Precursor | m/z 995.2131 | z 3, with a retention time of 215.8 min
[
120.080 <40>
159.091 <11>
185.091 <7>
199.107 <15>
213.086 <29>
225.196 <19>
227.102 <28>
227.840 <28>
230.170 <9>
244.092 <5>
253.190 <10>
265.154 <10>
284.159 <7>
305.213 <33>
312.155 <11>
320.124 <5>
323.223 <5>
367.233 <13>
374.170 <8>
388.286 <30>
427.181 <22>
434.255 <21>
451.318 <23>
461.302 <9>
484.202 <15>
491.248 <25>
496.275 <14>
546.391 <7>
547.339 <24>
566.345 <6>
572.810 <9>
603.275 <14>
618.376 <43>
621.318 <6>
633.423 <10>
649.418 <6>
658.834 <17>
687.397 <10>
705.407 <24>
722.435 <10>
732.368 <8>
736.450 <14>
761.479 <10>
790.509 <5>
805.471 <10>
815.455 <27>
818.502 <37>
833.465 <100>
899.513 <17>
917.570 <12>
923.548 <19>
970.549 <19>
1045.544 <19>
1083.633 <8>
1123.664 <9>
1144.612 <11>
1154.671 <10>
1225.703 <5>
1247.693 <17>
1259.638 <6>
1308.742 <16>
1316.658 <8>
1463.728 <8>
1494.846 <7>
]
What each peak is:
| m/z | ion |
|---|---|
| 120.080 | imm F |
| 185.091 | PD-CO internal |
| 199.107 | PE-CO internal |
| 213.086 | PD internal |
| 227.102 | PE internal |
| 265.154 | y2 |
| 305.213 | intact tag |
| 312.155 | PDV internal |
| 320.124 | DGF internal |
| 374.170 | PEF internal |
| 427.181 | PDVD internal |
| 434.255 | b1 |
| 484.202 | PDVDG internal |
| 491.248 | y4 |
| 546.391 | LK[+304.2071] internal |
| 547.339 | b2 |
| 618.376 | b3 |
| 633.423 | SLK[+304.2071] internal |
| 687.397 | b4-H2O |
| 705.407 | b4 |
| 805.471 | a5 |
| 815.455 | b5-H2O |
| 833.465 | b5 |
| 923.548 | y5 |
| 1045.544 | b7 |
| 1123.664 | y7 |
| 1144.612 | b8 |
| 1259.638 | b9 |
| 1308.742 | y10 |
| 1316.658 | b10 |
| 1463.728 | b11 |
Sequences that fit:
  [+304.2071]-ELASQPDVDGFLVGGASLK[+304.2071]PEFV (99%)
Modifications: a TMTpro tag on the N-terminus and a TMTpro tag on K19
Calculated mass: 2982.6199 Da
Intensity explained: 60%
Bond coverage: 15 of 22
Precursor neutral mass: 2982.617 Da
Termini: one end was not made by the enzyme
Stretches of unproven order: P6-D7, L12-V13, G14-A16, S17-L18, P20-E21, F22-V23

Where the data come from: Sample species: Homo sapiens. Conditions of this sample: method: TMTpro 18-plex, Orbitrap HCD MS2. Digestion of the proteins employed trypsin. Which fragmentation method? HCD.